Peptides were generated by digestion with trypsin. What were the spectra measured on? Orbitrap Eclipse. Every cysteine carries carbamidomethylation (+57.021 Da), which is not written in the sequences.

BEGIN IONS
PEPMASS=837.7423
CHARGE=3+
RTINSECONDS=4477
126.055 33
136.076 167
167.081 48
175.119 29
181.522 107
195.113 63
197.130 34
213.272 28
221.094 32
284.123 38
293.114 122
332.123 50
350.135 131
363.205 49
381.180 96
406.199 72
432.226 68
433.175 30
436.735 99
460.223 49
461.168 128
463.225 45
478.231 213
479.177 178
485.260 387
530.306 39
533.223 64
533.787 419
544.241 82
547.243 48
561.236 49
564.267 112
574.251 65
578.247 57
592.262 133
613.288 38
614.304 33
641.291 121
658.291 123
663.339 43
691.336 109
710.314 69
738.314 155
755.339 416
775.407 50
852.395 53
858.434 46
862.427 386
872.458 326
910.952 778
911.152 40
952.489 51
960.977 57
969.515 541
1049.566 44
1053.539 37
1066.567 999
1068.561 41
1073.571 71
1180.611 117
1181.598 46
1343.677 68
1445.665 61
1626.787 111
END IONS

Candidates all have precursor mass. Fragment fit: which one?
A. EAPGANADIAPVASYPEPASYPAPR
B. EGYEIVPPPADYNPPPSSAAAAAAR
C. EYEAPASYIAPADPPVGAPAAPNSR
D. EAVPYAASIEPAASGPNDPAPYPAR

Option B, EGYEIVPPPADYNPPPSSAAAAAAR.

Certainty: 0.99
Annotated peaks:
1066.57 → y12
910.95 → y19 2+
969.52 → y11
533.79 → y12 2+
485.26 → y11 2+
862.43 → y18 2+
872.46 → y10
478.23 → int(PPPAD)
479.18 → b4
136.08 → Imm-Y
592.26 → b5
350.14 → b3
461.17 → b4-H2O
293.11 → int(YE)
641.29 → int(PPPADY)
1180.61 → y13
564.27 → a5
1626.79 → y17
691.34 → b6
436.74 → y10 2+
381.18 → int(PPAD)
544.24 → int(PPADY)
406.20 → int(YEI)
1343.68 → y14
574.25 → b5-H2O
195.11 → int(PP)
1445.67 → b13
952.49 → y11-NH3
775.41 → y9
332.12 → b3-H2O
561.24 → int(PADYN)
363.21 → int(PPPA)
663.34 → y14-H2O 2+
530.31 → y6
284.12 → int(PAD)
197.13 → int(VP)
221.09 → int(GY)
175.12 → y1